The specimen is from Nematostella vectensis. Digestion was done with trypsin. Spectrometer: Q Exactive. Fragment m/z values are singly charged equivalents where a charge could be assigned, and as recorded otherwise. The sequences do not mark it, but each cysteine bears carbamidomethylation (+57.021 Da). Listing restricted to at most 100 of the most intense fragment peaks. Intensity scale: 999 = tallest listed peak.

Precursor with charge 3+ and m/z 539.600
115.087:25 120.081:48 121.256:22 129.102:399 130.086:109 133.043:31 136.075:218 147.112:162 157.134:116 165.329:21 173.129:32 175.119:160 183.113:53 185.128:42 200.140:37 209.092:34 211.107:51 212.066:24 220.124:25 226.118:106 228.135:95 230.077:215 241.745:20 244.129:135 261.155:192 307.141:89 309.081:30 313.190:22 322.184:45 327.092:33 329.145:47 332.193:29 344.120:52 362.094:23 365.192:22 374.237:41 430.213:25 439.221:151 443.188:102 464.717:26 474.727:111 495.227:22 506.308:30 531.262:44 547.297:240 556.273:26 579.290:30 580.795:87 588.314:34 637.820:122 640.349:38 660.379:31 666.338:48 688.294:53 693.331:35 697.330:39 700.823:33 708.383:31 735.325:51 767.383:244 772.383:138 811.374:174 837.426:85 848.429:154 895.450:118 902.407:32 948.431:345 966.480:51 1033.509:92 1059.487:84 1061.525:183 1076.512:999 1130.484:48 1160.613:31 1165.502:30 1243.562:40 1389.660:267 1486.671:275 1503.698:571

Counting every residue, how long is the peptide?
13 residues long.

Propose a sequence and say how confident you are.
INDNVLHNCYLNK (0.99)

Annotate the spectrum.
147.112 y1; 261.155 y2; 374.237 y3; 697.330 y5; 811.374 y6; 948.431 y7; 474.727 y7++; 1061.525 y8; 531.262 y8++; 580.795 y9++; 637.820 y10++; 1389.660 y11; 1503.698 y12; 228.135 b2; 556.273 b5; 1243.562 b10; 129.102 y1-H2O; 130.086 y1-NH3; 244.129 y2-NH3; 1486.671 y12-NH3; 211.107 b2-NH3; 200.140 a2; 230.077 ND internal; 329.145 DNV internal; 344.120 NDN internal; 365.192 LHN internal; 443.188 NDNV internal; 133.043 immonium C(cam); 136.075 immonium Y

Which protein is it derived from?
GDP-L-fucose synthase (NEMVEDRAFT_v1g124032, A7SMS4), residues 103 to 115.

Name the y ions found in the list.
y1, y2, y3, y5, y6, y7, y8, y9, y10, y11 and y12.

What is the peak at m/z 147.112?
Ion y1 is the peak at m/z 147.112: the last residue (K), charge 1+.